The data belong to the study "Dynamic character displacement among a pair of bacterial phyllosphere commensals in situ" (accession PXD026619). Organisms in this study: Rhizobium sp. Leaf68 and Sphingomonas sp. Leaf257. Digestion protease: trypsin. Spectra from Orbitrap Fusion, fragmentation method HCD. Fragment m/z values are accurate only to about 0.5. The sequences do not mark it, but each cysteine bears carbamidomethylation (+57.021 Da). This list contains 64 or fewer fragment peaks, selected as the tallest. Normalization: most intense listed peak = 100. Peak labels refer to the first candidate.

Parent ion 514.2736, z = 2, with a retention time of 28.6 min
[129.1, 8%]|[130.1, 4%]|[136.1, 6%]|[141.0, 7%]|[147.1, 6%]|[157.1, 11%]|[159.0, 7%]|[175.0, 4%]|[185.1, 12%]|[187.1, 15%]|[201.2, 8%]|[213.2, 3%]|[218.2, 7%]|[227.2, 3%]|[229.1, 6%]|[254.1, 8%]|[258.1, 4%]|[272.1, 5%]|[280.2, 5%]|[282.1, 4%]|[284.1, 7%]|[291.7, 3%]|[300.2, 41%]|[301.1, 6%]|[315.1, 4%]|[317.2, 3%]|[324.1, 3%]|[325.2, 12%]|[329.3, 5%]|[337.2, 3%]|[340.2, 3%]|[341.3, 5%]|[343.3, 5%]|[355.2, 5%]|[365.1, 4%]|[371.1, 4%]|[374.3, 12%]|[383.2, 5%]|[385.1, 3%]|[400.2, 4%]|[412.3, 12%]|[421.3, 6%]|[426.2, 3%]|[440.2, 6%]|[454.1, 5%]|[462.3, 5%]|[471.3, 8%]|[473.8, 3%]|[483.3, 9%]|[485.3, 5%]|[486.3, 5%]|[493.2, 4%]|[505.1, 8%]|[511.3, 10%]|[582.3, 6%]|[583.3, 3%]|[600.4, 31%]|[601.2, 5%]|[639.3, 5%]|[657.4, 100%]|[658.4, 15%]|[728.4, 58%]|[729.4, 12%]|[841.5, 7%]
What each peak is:
  147.1 y1
  218.2 y2
  317.2 y3
  374.3 y4
  600.4 y6
  657.4 y7
  728.4 y8
  841.5 y9
  187.1 b2
  300.2 b3
  201.2 y2-NH3
  485.3 y5-H2O
  486.3 y5-NH3
  582.3 y6-H2O
  639.3 y7-H2O
  412.3 y9-H2O++
  282.1 b3-H2O
  159.0 a2
  343.3 a4
  400.2 a5
  505.1 prec-H2O++
  658.4 y7 iso1
  729.4 y8 iso1
Top candidate: ADLAGPEGVAK [0.99]
Bonds covered: 8 of 10
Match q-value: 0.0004